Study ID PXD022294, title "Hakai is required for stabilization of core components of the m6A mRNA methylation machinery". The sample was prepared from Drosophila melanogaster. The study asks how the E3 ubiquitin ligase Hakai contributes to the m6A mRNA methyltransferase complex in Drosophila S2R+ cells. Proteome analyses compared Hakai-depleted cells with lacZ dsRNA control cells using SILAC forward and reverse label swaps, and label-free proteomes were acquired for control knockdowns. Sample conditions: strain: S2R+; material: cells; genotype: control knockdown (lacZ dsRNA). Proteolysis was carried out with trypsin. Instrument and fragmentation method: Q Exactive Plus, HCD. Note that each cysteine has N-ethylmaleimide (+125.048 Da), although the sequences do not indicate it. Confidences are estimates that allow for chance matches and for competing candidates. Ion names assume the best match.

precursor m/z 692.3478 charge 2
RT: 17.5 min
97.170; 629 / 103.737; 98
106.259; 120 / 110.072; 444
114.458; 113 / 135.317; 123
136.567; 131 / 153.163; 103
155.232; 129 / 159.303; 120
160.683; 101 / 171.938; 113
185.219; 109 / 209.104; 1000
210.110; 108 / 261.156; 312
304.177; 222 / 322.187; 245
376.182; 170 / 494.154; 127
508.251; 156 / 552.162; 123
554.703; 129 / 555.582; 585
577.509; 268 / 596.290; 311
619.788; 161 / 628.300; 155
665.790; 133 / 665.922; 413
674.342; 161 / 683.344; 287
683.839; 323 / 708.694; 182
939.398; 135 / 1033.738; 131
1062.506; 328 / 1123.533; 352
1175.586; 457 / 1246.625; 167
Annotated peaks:
* 261.16 = y2
* 376.18 = y3
* 1062.51 = y10
* 1175.59 = y11
* 1246.63 = y12
* 209.10 = b2
* 322.19 = b3
* 508.25 = b5
* 1123.53 = b11
* 304.18 = b3-H2O
* 683.34 = p-H2O^2
* 683.84 = p-NH3^2
* 110.07 = imm. H
Potential peptides:
* HAIGESEGKVDNK [confident]
Formula: C57H94N18O22
Bond coverage: 6 of 12
Protein: Mitochondrial proton/calcium exchanger protein (Letm1, P91927)
Position in protein: 478-490
Protein's organism: Drosophila melanogaster